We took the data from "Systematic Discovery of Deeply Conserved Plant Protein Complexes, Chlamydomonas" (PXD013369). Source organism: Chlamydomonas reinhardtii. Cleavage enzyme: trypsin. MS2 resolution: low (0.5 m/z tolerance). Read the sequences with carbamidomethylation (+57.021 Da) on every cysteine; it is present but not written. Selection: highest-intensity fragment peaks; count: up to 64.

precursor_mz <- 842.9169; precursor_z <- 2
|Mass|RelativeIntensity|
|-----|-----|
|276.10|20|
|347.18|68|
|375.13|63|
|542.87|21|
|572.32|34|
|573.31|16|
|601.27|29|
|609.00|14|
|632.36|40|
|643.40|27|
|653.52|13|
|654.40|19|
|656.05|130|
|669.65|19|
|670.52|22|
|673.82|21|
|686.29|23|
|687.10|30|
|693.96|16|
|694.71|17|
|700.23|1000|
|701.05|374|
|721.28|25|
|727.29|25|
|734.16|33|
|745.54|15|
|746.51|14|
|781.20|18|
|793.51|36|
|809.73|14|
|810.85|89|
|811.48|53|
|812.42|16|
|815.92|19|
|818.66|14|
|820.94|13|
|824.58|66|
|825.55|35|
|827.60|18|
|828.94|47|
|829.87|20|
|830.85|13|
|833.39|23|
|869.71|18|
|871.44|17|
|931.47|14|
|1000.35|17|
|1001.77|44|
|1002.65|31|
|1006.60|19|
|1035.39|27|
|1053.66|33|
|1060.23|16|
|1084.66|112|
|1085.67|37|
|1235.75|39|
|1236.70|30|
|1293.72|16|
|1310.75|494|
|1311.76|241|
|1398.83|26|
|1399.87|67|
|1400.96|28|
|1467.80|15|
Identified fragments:
347.18 → a4
375.13 → b4
542.87 → y9^2+
601.27 → b6
632.36 → y5
656.05 → y11^2+
734.16 → y13^2+
1053.66 → b10
1084.66 → y9
1085.67 → y9 isotope
1310.75 → y11
1311.76 → y11 isotope
1467.80 → b13
Candidates, best first:
1. AM(+15.99)GVPEPELIHYNAK - 99%
PTMs: oxidation on M2; Molecular formula: C75H117N19O23S; Calculated mass: 1683.8290 Da; Mass error: -5.8 ppm; Share of listed intensity explained: 33%; Cleavages seen: 5 of 14; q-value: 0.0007; From protein: 38 kDa ribosome-associated protein (Rap38, Q6Y682); Position in protein: 297-311; Measured neutral mass: 1683.819 Da